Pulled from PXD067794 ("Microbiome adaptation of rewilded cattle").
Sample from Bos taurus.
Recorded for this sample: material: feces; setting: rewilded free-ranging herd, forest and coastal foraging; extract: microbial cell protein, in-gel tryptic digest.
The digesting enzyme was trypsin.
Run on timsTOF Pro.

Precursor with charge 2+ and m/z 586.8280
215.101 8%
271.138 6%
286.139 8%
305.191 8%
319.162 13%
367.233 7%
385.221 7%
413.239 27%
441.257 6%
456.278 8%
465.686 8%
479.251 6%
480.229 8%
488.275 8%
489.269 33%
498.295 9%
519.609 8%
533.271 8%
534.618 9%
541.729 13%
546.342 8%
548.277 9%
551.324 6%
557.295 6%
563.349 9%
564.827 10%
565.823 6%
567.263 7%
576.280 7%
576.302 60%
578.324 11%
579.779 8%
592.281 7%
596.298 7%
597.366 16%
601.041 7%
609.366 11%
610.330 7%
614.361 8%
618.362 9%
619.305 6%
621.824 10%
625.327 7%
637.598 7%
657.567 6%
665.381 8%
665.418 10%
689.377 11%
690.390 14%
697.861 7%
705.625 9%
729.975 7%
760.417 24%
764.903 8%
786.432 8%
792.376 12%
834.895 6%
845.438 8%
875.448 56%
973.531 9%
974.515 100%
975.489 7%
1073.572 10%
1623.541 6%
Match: VVVDALSGLKGD (confident)
Mods: none
Neutral mass: 1171.641 Da
Residues the ladder does not order: G8-L9, K10-D12
What each peak is:
mz,ion
215.10,internal VD
286.14,internal VDA
319.16,y3
413.24,b4
479.25,y10-NH3²⁺
489.27,y5
576.30,y6
578.32,precursor-NH3²⁺
597.37,b6
689.38,y7
760.42,y8
875.45,y9
974.52,y10
1073.57,y11